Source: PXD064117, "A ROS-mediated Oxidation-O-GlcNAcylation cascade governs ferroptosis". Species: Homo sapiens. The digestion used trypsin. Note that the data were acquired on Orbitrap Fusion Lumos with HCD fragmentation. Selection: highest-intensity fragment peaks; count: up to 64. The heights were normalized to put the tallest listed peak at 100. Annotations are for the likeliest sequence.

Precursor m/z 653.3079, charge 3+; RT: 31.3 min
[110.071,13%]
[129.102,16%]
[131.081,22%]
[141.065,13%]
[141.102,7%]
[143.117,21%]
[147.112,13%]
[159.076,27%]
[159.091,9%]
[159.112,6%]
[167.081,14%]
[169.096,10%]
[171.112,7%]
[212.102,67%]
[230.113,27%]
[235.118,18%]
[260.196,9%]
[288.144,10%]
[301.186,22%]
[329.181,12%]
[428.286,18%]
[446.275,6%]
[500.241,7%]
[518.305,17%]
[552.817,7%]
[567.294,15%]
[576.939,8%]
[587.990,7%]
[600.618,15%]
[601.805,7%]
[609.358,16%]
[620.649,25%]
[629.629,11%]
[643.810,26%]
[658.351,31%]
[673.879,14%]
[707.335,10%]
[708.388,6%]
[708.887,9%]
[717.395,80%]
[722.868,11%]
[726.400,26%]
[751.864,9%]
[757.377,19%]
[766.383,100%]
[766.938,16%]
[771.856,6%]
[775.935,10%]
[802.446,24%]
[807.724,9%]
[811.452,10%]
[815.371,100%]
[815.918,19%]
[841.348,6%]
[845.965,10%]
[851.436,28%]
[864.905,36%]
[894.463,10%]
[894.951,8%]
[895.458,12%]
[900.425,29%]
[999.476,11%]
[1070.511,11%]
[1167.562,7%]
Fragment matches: 147.112 y1 +K; 260.196 y2 +L; 428.286 y4 +PA; 567.294 y9 2+; 707.335 y11 2+ +LS[+79.9663]; 771.856 y12 2+ +E; 815.371 y13 2+ +S; 864.905 y14 2+ +V; 576.939 y14 3+; 900.425 y15 2+ +A; 600.618 y15 3+; 629.629 y16 3+ +S; 159.076 b2 +AS; 230.113 b3 +A; 329.181 b4 +V; 129.102 y1-H2O; 518.305 y9-H3PO4 2+; 601.805 y10-H3PO4 2+; 722.868 y12-H3PO4 2+; 766.383 y13-H3PO4 2+; 815.918 y14-H3PO4 2+; 851.436 y15-H3PO4 2+; 894.951 y16-H3PO4 2+; 141.065 b2-H2O; 212.102 b3-H2O; 841.348 b15-NH3 2+; 131.081 a2; 301.186 a4; 620.649 prec-H3PO4 3+; 141.102 int PA-CO; 143.117 int AV-CO; 169.096 int PA; 171.112 int AV; 895.458 y16-H3PO4 2+ M+1
Candidate sequences:
  ASAVSELS[+79.9663]PRERS[+79.9663]PALK | very strong, 98%
Calculated mass: 1956.9071 Da; Mass error: -2.7 ppm; Protein match: Thyroid hormone receptor-associated protein 3 (THRAP3, Q9Y2W1); Location: 236-252; Protein's organism: Homo sapiens; Precursor neutral mass: 1956.902 Da